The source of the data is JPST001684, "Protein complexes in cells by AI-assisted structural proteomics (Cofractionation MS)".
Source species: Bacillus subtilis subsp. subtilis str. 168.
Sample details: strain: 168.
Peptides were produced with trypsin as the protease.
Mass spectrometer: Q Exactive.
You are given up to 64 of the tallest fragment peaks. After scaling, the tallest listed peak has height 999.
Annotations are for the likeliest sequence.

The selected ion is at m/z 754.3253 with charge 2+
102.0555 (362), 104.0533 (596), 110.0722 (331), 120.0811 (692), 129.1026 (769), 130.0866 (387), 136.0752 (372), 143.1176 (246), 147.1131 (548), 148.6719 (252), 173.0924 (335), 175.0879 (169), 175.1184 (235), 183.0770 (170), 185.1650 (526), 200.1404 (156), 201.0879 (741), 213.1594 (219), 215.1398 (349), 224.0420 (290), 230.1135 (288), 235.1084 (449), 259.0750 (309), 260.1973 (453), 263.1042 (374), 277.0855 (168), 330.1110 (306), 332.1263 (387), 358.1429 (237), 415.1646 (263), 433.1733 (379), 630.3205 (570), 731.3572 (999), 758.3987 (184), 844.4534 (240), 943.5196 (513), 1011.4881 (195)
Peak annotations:
ion	m/z
a1	102.0555
imm(M)	104.0533
imm(F)	120.0811
y1-H2O	129.1026
y1-NH3	130.0866
imm(Y)	136.0752
y1	147.1131
a2	173.0924
b2-H2O	183.0770
b2	201.0879
y2	260.1973
b3-H2O	330.1110
y6	758.3987
Candidates, best first:
  EAM(+15.99)TGEDFGYMLK: fair
  EAMTGEDFGYM(+15.99)LK: speculative
The peaks do not settle the modification site.
Protein match: N-acetyldiaminopimelate deacetylase (ykuR, O34916)
Organism: Bacillus subtilis
Neutral mass: 1506.636 Da